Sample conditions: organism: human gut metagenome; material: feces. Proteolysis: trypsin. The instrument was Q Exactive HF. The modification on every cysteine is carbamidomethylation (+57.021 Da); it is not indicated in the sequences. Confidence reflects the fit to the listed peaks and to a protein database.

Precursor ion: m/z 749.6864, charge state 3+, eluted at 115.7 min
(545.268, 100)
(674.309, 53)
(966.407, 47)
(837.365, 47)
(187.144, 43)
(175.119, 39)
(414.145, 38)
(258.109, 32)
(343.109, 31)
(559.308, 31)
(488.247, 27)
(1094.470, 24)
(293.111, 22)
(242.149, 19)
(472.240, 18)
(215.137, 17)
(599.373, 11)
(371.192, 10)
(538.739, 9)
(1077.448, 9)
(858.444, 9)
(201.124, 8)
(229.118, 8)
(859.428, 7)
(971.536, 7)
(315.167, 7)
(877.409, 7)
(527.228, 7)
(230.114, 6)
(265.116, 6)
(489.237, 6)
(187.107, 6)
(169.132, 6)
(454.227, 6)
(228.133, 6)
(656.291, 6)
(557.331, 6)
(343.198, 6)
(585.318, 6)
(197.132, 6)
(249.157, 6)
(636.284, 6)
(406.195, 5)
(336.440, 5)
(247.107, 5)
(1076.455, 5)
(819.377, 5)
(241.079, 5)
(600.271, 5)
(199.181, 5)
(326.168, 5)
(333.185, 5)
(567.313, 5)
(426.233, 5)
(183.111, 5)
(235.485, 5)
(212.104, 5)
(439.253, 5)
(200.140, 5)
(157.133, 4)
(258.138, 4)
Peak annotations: y1 +R (175.119), y4 +PTD (488.247), y5 +G (545.268), y6 +E (674.309), y7 +Y (837.365), y8 +E (966.407), y9 +Q (1094.470), b2 +TI (215.137), b3 +Q (343.198), b4 +E (472.240), b5 +L (585.318), b7 +YE (877.409), y6-H2O (656.291), y7-H2O (819.377), y9-H2O (1076.455), y9-NH3 (1077.448), y9-H2O++ (538.739), b2-H2O (197.132), b3-NH3 (326.168), b4-H2O (454.227), b5-H2O (567.313), b7-H2O (859.428), a2 (187.144), a5 (557.331), int QE-CO (230.114), int IQ (242.149), int QE (258.109), int YE-CO (265.116), int YE (293.111), int IQE (371.192), int ELY (406.195)
Top candidate: TIQELYEYLQEYEGPTDR
Assignment confidence: 0.99
Other candidates: n/a
Modifications: none | Chemical formula: C100H147N23O36 | Calculated mass: 2246.0379 Da | Error: -0.2 ppm | Intensity explained: 70% | Backbone bonds with an ion: 12 of 17 | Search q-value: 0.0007